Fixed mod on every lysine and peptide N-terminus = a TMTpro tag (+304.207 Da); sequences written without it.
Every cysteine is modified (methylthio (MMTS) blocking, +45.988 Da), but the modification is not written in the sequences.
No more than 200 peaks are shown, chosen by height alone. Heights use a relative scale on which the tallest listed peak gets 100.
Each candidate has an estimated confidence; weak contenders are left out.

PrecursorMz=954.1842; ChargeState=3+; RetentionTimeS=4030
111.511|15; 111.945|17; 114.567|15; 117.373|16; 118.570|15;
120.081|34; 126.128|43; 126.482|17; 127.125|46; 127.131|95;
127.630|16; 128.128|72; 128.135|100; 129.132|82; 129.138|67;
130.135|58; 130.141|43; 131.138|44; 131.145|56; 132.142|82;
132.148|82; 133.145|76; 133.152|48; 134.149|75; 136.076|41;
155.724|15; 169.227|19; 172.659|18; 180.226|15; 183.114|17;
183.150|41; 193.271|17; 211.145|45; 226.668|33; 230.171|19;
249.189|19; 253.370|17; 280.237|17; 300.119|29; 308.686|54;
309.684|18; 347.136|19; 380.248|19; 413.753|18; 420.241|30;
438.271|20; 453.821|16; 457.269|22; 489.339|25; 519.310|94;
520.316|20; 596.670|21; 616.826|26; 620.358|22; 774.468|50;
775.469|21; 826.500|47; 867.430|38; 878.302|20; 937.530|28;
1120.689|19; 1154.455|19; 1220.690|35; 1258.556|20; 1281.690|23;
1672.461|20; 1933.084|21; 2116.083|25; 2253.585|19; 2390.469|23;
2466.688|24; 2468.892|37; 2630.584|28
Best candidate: DVPPLSETEATPVPIKDMEIA [0.60]
Observed mass: 2859.531 Da
Fragment ions:
126.13  reporter
127.13  reporter
127.13  reporter
128.13  reporter
128.14  reporter
129.13  reporter
129.14  reporter
130.14  reporter
130.14  reporter
131.14  reporter
131.15  reporter
132.14  reporter
132.15  reporter
133.15  reporter
133.15  reporter
134.15  reporter
420.24  b1
519.31  b2
520.32  b2 isotope
826.50  b5
1220.69  y8

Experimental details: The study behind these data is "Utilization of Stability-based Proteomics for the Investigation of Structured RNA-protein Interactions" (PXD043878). Taxon: Homo sapiens. Sample details: strain: LNCaP; material: nuclear lysate. enzyme=trypsin. The mass spectrometer used was Orbitrap Exploris 480, with HCD as the fragmentation method.